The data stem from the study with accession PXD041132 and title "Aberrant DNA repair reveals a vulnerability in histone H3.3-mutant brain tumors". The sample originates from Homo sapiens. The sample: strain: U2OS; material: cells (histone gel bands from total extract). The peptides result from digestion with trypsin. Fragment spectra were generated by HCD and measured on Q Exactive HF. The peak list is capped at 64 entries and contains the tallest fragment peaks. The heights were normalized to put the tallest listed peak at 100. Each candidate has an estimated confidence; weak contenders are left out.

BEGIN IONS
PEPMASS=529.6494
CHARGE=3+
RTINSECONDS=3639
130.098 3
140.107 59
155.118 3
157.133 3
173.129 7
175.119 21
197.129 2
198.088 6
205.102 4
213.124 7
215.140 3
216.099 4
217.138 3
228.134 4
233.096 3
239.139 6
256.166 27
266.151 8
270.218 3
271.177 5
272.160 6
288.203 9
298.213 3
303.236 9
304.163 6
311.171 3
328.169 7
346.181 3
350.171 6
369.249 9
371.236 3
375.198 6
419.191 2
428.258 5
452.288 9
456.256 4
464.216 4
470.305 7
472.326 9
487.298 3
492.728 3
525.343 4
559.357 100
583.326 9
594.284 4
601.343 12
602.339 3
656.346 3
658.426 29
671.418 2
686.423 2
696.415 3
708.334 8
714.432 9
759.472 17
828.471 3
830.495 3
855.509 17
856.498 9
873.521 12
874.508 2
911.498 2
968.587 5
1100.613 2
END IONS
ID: AK(prop)LTMLNTVSK(prop)IR
Est. probability: 90%
Formula: C70H127N19O20S; Monoisotopic mass: 1585.9225 Da; Error: +2.4 ppm; Matched intensity: 70%; Backbone bonds with an ion: 11 of 12; Protein: Endophilin-A2 (SH3GL1, Q99961); Taxon: Homo sapiens; Residues the ladder does not order: A1-K2
Peaks accounted for: 175.119 -> y1, 288.203 -> y2, 472.326 -> y3, 559.357 -> y4, 658.426 -> y5, 759.472 -> y6, 873.521 -> y7, 256.166 -> b2, 369.249 -> b3, 470.305 -> b4, 601.343 -> b5, 714.432 -> b6, 828.471 -> b7, 271.177 -> y2-17, 371.236 -> y6-18^2+, 855.509 -> y7-18, 856.498 -> y7-17, 428.258 -> y7-18^2+, 968.587 -> y8-18, 1100.613 -> y9-17, 239.139 -> b2-17, 452.288 -> b4-18, 583.326 -> b5-18, 696.415 -> b6-18, 911.498 -> b8-18, 456.256 -> b8-18^2+, 197.129 -> internal LT-18, 198.088 -> internal NT-18, 205.102 -> internal TM-28, 215.140 -> internal LT, 216.099 -> internal NT, 228.134 -> internal LN, 233.096 -> internal TM, 270.218 -> internal K(prop)L-28, 272.160 -> internal SK(prop), 298.213 -> internal K(prop)L, 328.169 -> internal LTM-18, 346.181 -> internal LTM